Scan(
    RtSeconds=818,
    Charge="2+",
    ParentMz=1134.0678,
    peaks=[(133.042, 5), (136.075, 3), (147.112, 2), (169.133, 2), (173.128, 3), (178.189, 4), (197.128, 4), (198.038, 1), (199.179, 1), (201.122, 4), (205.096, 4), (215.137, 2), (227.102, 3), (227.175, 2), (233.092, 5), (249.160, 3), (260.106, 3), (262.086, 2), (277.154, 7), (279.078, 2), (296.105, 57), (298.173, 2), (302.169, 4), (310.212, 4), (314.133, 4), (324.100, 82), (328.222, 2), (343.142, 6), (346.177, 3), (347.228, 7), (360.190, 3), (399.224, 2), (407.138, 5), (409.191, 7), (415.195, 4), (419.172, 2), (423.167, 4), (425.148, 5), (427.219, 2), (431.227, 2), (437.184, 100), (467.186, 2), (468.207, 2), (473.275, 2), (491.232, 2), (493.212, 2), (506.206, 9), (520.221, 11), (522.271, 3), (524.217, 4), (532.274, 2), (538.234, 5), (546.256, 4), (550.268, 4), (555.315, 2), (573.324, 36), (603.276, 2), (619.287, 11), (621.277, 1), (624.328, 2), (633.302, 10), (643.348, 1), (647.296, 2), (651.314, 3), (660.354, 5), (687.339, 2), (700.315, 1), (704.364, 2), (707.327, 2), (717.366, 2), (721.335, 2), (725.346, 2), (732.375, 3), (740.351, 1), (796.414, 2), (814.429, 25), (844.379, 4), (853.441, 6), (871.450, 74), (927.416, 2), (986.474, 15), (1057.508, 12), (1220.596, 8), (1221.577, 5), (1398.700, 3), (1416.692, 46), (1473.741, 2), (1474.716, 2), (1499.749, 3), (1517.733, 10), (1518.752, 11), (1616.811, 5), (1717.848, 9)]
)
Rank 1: C(cam)YLITVTPVYADGPGSPESIK, 0.99
Modified residues: carbamidomethylation on C1 | Formula: C102H159N23O33S | Calculated mass: 2266.1191 Da | Intensity explained: 79% | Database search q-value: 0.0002 | Measured neutral mass: 2266.121 Da | Residues whose order the peaks leave open: C1-Y2, P8-Y10, P14-G15, P17-E18, S19-I20
Ion assignments:
  437.184 b3
  324.100 b2
  871.450 y9
  296.105 a2
  1416.692 y14
  573.324 y5
  814.429 y8
  986.474 y10
  1057.508 y11
  1517.733 y15
  633.302 b5-18
  1717.848 y17
  347.228 y3
  277.154 int YL
  409.191 a3
  853.441 y9-18
  660.354 y6
  1616.811 y16
  133.042 a1
  310.212 int LIT-18
  546.256 int PVYAD
  550.268 b4
  197.128 int PV
  302.169 int TVT
  314.133 int SPE
  201.122 int TV
  136.075 imm(Y)
  522.271 a4
  360.190 int PVY
  227.102 int PE
  651.314 b5
  249.160 int YL-28
  173.128 int TV-28
  732.375 b6-18
  147.112 y1
  215.137 int IT
  298.173 int VTP
  169.133 int PV-28
  328.222 int LIT
  431.227 int PVYA
  419.172 b3-18
  603.276 int PVYADG
  399.224 int TVTP
  427.219 int PESI
  555.315 y5-18
  796.414 y8-18
  468.207 int PGSPE
  227.175 int LI
  199.179 int LI-28

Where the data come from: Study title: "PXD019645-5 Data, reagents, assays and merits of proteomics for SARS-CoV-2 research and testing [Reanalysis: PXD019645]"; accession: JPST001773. Protein cleavage by trypsin. MS used: Orbitrap Fusion Lumos.